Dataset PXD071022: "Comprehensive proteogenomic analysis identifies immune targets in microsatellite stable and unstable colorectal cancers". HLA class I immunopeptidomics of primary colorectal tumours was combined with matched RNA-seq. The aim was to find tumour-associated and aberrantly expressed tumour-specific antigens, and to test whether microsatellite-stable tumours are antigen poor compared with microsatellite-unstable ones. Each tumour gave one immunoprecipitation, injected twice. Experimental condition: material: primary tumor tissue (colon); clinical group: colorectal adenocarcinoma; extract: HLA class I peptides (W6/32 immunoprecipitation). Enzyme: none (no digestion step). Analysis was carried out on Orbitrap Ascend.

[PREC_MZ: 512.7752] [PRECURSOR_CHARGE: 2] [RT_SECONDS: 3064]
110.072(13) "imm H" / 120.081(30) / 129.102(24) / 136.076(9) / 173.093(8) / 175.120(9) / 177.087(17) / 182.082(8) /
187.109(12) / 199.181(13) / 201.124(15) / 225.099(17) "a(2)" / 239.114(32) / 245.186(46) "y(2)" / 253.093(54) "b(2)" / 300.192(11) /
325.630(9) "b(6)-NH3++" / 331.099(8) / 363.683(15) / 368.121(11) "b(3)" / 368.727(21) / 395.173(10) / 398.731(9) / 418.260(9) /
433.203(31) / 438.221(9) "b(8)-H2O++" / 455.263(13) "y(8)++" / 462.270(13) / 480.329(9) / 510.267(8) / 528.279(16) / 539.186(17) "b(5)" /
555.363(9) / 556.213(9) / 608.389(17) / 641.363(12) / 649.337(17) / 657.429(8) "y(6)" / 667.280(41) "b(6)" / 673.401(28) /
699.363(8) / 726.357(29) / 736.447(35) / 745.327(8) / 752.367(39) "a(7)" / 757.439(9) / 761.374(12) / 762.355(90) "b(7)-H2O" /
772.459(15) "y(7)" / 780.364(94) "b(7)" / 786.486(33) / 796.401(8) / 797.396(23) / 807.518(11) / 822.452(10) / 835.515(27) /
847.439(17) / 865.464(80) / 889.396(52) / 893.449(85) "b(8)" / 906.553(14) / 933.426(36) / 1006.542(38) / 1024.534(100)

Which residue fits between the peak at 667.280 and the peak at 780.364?
The gap equals 113.084 and corresponds to leucine or isoleucine (L/I), which has a residue mass of 113.084.

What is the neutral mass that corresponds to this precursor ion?
It is 1023.536 Da, since (m/z − 1.00728) × 2 gives that value.

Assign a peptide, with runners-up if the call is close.
1) DHDGNKILL, probability 99%
Apparently also in the isolation window: RPILQQVAT (2+), giving b(4) 480.329, b(5) 608.389, b(6) 736.447, b(7) 835.515, b(8) 906.553